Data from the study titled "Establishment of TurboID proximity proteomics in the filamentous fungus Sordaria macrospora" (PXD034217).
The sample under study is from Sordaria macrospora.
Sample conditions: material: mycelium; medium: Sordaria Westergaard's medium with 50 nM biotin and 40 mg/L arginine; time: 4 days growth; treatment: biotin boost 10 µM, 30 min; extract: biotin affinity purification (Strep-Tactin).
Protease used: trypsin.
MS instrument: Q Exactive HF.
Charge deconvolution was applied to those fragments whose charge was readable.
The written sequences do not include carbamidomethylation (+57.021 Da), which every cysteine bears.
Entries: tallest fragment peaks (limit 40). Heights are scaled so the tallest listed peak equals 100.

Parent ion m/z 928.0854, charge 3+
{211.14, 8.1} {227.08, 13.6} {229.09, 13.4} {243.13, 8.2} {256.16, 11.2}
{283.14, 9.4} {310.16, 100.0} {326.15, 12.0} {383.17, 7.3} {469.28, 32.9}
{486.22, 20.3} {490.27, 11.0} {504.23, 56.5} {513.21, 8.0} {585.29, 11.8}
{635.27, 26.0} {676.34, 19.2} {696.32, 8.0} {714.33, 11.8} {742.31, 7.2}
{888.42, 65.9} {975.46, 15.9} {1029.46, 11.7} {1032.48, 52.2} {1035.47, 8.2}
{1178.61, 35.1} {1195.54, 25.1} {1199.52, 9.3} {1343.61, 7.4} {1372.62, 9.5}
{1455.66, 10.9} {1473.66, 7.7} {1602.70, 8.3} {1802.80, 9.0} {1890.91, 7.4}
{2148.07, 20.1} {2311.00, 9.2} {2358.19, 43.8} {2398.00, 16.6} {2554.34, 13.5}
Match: AALESGANFWNAGEFYGSPDWNTQK plus a sodium ion in place of a proton (+21.982 Da), site not determined
Confidence: about even, 40%
Not ruled out: anything else, about even, 60%
Neutral mass: 2781.234 Da
Explained peaks: b3 = 256.16; y4 = 490.27; int. PDWN = 513.21; y5 = 676.34; b8-H2O = 696.32; b8 = 714.33; y7 = 888.42; y8 = 975.46; b10-H2O = 1029.46; y9 = 1032.48; y10 = 1195.54; y21++ = 1199.52; y20 = 2311.00; y21 = 2398.00